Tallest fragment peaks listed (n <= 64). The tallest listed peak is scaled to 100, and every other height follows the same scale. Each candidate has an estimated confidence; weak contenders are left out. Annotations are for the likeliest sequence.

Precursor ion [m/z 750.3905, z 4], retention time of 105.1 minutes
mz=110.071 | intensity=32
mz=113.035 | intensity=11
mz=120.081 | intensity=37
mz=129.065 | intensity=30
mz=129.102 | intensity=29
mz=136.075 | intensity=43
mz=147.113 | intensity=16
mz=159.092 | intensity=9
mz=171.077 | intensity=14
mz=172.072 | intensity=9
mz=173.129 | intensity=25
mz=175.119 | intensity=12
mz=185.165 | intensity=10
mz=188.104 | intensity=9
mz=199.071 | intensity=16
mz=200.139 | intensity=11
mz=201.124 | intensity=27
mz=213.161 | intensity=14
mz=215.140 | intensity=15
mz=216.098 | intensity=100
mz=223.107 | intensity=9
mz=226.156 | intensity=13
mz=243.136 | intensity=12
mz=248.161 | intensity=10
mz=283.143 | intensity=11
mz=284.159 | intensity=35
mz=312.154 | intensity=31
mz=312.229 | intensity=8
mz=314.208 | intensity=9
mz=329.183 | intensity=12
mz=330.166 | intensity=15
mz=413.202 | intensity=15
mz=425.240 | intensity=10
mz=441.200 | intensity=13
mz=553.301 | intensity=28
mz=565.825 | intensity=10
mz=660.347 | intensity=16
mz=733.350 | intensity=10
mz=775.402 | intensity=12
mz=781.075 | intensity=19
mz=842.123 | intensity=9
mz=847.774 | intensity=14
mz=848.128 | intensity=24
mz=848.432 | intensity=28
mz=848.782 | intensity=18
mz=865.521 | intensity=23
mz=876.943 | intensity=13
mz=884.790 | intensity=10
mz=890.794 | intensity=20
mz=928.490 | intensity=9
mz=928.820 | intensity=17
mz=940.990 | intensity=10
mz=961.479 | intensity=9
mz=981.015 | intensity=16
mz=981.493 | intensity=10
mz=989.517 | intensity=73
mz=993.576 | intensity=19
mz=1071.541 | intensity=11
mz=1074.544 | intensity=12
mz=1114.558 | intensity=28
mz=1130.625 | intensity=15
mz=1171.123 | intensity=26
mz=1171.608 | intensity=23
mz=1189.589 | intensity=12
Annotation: {"y1+ +K": 147.113, "y2+ +T": 248.161, "y5+ +GFT": 553.301, "y8+ +ALK": 865.521, "y9+ +Q": 993.576, "y10+ +H": 1130.625, "y10++": 565.825, "y15++": 876.943, "y16++ +K": 940.990, "y17++ +P": 989.517, "y19++ +SY": 1114.558, "y20+++ +L": 781.075, "y22+++ +SI": 847.774, "y23+++ +E": 890.794, "y24+++ +L": 928.490, "b2+ +TN": 216.098, "b3+ +L": 329.183, "y1-H2O+": 129.102, "y17-NH3++": 981.015, "b2-NH3+": 199.071, "b3-NH3+": 312.154, "b4-NH3+": 441.200, "a2+": 188.104, "int. SI-CO": 173.129, "int. SI": 201.124, "int. LE-CO": 215.140, "int. PK": 226.156, "int. LE": 243.136, "int. SIL": 314.208, "int. LES": 330.166, "Imm-H": 110.071, "Imm-F": 120.081, "Imm-Y": 136.075, "y24+++ 13C": 928.820}
Assignment: TNLESILSYPKDFTC[+57.0215]VHQALKGFTTK
Match probability: 0.99
PTMs: carbamidomethylation on C15; Chemical formula: C135H212N34O41S; Precursor error: +2.0 ppm; Explained intensity: 64%; Cleavages seen: 14 of 25; Protein: Plasma protease C1 inhibitor (SERPING1, P05155); Location: 191-216; Species: Homo sapiens; Order taken from the database: T1-N2, S5-I6, S8-Y9, D12-V16, A19-K21, G22-T24

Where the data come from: The origin of the sample is Homo sapiens. Sample details: material: urine; method: Orbitrap Exploris 480, FAIMS 3 compensation voltages, 180 min gradient. The sample was digested using trypsin. Note that fragmentation was by HCD.